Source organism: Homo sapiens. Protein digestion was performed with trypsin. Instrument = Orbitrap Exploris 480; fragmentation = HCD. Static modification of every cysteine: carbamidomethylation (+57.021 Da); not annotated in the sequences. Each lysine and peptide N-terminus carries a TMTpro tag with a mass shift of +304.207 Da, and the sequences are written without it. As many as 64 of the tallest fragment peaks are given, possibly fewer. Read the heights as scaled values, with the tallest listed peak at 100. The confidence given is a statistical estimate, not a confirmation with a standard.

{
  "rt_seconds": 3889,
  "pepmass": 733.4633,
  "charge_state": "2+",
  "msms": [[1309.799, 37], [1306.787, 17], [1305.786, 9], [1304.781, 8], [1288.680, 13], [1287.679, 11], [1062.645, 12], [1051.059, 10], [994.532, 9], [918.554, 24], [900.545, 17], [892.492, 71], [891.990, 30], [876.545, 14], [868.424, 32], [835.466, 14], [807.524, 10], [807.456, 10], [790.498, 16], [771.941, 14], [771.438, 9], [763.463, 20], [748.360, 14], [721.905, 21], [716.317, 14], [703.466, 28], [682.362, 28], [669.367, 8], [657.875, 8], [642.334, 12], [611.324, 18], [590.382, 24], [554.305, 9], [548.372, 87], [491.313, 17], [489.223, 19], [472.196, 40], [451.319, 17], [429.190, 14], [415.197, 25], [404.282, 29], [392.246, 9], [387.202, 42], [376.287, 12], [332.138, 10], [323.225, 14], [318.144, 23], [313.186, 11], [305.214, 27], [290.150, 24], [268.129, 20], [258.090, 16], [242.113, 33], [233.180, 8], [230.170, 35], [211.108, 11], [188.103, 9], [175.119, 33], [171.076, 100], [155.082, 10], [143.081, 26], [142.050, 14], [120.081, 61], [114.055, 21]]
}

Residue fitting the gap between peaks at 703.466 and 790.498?
The distance between the peaks is 87.032, which fits the residue mass of serine (S), 87.032.

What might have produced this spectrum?
1. VVSLSQPK - probable

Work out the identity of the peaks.
451.319 y1 +K, 548.372 y2 +P, 763.463 y4 +SQ, 876.545 y5 +L, 1062.645 y7 +VS, 404.282 b1 +V, 590.382 b3 +VS, 703.466 b4 +L, 790.498 b5 +S, 918.554 b6 +Q, 900.545 b6-H2O, 376.287 a1, 305.214 tag ion

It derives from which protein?
Transitional endoplasmic reticulum ATPase (VCP, P55072), residues 38 to 45.

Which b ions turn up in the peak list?
b1, b3, b4, b5 and b6.

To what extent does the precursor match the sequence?
The calculated m/z comes out at 733.4653, for an error of -2.8 ppm.

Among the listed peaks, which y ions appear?
y1, y2, y4, y5 and y7.